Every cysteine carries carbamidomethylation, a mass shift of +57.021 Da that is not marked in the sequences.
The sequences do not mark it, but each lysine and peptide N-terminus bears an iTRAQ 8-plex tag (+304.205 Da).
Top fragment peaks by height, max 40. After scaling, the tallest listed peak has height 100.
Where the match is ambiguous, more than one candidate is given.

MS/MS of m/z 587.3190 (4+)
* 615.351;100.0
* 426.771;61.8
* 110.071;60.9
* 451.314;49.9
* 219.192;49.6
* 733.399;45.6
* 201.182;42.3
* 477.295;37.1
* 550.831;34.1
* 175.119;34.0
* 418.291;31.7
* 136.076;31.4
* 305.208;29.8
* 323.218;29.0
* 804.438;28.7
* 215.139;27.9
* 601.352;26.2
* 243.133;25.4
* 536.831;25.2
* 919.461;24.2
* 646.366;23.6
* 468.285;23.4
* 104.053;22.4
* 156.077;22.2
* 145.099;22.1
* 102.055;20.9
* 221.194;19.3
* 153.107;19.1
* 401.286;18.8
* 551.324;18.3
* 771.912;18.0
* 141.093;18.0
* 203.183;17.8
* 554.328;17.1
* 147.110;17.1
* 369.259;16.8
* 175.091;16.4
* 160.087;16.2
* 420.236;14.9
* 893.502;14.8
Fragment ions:
m/z 646.37: y6+
m/z 733.40: y7+ +S
m/z 804.44: y8+ +A
m/z 919.46: y9+ +D
m/z 369.26: b1++ +K
m/z 426.77: b2++ +D
m/z 477.30: b3++ +T
m/z 550.83: b4++ +F
m/z 615.35: b5++ +E
m/z 771.91: b8++ +PTD
m/z 468.29: b3-H2O++
m/z 102.06: imm. E
Best candidate: KDTFEPTDASGRPLFG
Estimated probability: 0.99
Not ruled out: none in contention
Mods: only the fixed ones
Chemical formula: C91[13C]14H164N26[15N]2O32
Intensity explained: 37%
Backbone bonds with an ion: 9 of 15
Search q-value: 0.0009
Protein: Smoothelin domain-containing protein (C7M84_000069, A0A3R7PSG3)
Location: 2372-2387
Specificity: one end was not made by the enzyme
Residues whose order the peaks leave open: P6-T7, G11-G16

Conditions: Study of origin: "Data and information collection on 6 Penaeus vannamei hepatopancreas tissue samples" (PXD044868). Species of origin: Penaeus vannamei. The sample: material: hepatopancreas; treatment: white spot syndrome virus infection; time: 12 h post infection. Proteins were digested with trypsin. Spectra from Q Exactive HF.